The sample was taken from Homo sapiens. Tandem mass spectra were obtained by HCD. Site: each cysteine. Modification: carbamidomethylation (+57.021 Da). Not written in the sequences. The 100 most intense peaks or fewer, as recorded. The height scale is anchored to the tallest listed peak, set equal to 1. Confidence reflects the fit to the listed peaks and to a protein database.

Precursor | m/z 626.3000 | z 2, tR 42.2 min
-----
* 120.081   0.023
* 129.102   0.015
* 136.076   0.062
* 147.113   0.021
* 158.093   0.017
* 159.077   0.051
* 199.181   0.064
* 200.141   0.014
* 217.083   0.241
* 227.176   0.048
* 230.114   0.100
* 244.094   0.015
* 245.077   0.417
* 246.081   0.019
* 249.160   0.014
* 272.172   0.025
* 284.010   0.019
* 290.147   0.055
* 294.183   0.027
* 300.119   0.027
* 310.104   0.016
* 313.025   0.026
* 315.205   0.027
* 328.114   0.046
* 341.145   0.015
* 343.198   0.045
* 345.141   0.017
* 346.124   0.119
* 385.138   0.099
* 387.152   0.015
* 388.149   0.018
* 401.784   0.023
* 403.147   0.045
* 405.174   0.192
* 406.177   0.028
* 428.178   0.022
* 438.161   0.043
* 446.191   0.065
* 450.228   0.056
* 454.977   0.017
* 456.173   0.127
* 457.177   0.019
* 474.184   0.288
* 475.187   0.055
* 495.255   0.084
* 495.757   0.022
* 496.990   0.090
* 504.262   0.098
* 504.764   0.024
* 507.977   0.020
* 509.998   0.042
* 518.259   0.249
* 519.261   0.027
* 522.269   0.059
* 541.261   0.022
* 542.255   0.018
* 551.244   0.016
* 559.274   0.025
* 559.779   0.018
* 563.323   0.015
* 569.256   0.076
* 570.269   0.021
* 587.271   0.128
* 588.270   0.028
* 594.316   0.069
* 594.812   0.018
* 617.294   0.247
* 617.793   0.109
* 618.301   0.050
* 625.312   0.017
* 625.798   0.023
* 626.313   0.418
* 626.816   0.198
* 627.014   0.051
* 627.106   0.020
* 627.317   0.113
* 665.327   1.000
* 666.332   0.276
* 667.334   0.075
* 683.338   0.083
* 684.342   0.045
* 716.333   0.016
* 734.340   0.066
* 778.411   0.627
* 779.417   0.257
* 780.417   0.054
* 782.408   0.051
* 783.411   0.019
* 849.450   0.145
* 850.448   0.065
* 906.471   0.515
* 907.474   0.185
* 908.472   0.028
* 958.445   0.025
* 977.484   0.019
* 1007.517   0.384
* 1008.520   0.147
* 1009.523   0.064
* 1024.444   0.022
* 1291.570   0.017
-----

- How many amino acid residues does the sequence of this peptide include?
  It contains 11 residues.

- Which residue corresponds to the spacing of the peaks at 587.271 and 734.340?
  The interval measures 147.069 and matches phenylalanine (F), residue mass 147.068.

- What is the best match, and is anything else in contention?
  - DETGAIFIDRD: high

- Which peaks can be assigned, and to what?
    120.081 imm(F)
  159.077 int(TG)
  217.083 a2
  230.114 int(TGA)
  245.077 b2
  246.081 b2 iso1
  290.147 y2
  328.114 b3-H2O
  343.198 int(TGAI)
  346.124 b3
  385.138 b4-H2O
  388.149 y3-NH3
  403.147 b4
  405.174 y3
  406.177 y3 iso1
  446.191 a5
  456.173 b5-H2O
  457.177 b5-H2O iso1
  474.184 b5
  475.187 b5 iso1
  495.255 y9-H2O++
  495.757 y9-H2O++ iso1
  504.262 y9++
  504.764 y9++ iso1
  518.259 y4
  519.261 y4 iso1
  559.274 a6
  569.256 b6-H2O
  587.271 b6
  588.270 b6 iso1
  617.294 prec-H2O++
  617.793 prec-H2O++ iso1
  665.327 y5
  666.332 y5 iso1
  667.334 y5 iso2
  716.333 b7-H2O
  734.340 b7
  778.411 y6
  779.417 y6 iso1
  780.417 y6 iso2
  849.450 y7
  850.448 y7 iso1
  906.471 y8
  907.474 y8 iso1
  908.472 y8 iso2
  1007.517 y9
  1008.520 y9 iso1
  1009.523 y9 iso2

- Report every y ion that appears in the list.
  y2, y3, y4, y5, y6, y7, y8 and y9.

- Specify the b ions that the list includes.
  b2, b3, b4, b5, b6 and b7.

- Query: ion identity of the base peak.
  Ion y5 is the peak at m/z 665.327: the last 5 residues (FIDRD), charge 1+.

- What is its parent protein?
  BTB/POZ domain-containing protein KCTD3 (KCTD3, Q9Y597), residues 57 to 67; the same sequence is also encoded elsewhere (other genes: 1).